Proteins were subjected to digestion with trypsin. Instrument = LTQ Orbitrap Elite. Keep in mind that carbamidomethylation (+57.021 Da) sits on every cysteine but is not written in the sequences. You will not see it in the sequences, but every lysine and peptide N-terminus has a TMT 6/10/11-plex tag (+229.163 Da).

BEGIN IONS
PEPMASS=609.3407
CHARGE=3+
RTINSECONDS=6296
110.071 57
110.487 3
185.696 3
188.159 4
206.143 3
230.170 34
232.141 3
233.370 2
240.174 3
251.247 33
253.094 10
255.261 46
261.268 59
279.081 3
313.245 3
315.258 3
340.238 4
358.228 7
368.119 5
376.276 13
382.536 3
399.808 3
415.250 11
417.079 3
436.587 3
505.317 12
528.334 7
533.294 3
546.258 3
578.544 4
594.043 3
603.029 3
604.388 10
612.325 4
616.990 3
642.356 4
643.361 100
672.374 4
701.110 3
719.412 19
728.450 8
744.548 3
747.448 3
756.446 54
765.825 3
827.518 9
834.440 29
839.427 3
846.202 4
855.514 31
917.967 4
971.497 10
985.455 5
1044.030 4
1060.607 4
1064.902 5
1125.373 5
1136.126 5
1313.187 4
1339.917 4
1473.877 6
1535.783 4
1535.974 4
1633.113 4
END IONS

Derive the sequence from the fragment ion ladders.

The uncharged mass of the precursor at m/z 609.3407 (3+) is 1825.000 Da.

y series (read from the C-terminus; start 19.018, water plus a proton):
y1 376.276: +357.258 = K(+229.16)
y2 505.317: +129.041 = E
y3 604.388: +99.071 = V
y4 719.412: +115.024 = D
y5 834.440: +115.028 = D
y6 971.497: +137.057 = H
Step from the last y ion to MH+: 854.51 = a gap (residues unknown)

Starting from a proton (1.007), the b series reads from the N-terminus:
b1 358.228: +357.221 = Q with the terminal +229.16
b2 415.250: +57.022 = G
b3 528.334: +113.084 = L/I
b4 643.361: +115.027 = D
b5 756.446: +113.085 = L/I
b6 855.514: +99.068 = V

The spectrum is assigned to QGIDLVHDDVEK, calculated mass 1824.999 Da. The ladders do not distinguish L from I.

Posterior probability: 99%
Peaks accounted for: 110.07 -> immonium H | 230.17 -> cleaved tag | 253.09 -> int(HD) | 358.23 -> b1 | 368.12 -> int(HDD) | 376.28 -> y1 | 415.25 -> b2 | 505.32 -> y2 | 528.33 -> b3 | 604.39 -> y3 | 643.36 -> b4 | 719.41 -> y4 | 728.45 -> a5 | 756.45 -> b5 | 827.52 -> a6 | 834.44 -> y5 | 855.51 -> b6 | 971.50 -> y6